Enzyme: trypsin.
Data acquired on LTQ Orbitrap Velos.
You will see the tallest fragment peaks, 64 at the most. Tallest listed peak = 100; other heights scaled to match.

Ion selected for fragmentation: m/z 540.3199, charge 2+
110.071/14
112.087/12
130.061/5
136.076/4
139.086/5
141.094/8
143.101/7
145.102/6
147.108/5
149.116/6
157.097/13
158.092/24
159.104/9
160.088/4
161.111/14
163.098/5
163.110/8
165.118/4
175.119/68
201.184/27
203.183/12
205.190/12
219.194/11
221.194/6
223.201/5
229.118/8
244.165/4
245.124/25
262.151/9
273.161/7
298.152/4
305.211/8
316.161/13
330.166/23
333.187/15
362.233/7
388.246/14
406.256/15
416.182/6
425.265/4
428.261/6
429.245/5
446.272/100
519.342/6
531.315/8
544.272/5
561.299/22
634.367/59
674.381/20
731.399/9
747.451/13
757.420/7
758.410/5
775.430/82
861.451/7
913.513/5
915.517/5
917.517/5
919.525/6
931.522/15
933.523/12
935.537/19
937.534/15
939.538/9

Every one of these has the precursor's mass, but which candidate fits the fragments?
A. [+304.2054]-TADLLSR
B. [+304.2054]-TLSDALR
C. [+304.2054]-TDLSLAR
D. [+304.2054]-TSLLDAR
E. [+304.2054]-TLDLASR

Option E. Ion types: b and y; matched: 4 for A, 5 for B, 5 for C, 3 for D and 10 for E.

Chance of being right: 0.99
Annotation:
m/z 446.272: y4
m/z 175.119: y1
m/z 634.367: b3
m/z 245.124: y2-NH3
m/z 158.092: y1-NH3
m/z 561.299: y5
m/z 674.381: y6
m/z 333.187: y3
m/z 406.256: b1
m/z 747.451: b4
m/z 316.161: y3-NH3
m/z 112.087: imm R-NH3
m/z 262.151: y2
m/z 531.315: p-H2O^2
m/z 229.118: LD internal
m/z 305.211: tag ion
m/z 519.342: b2
m/z 428.261: y4-H2O
m/z 429.245: y4-NH3
m/z 544.272: y5-NH3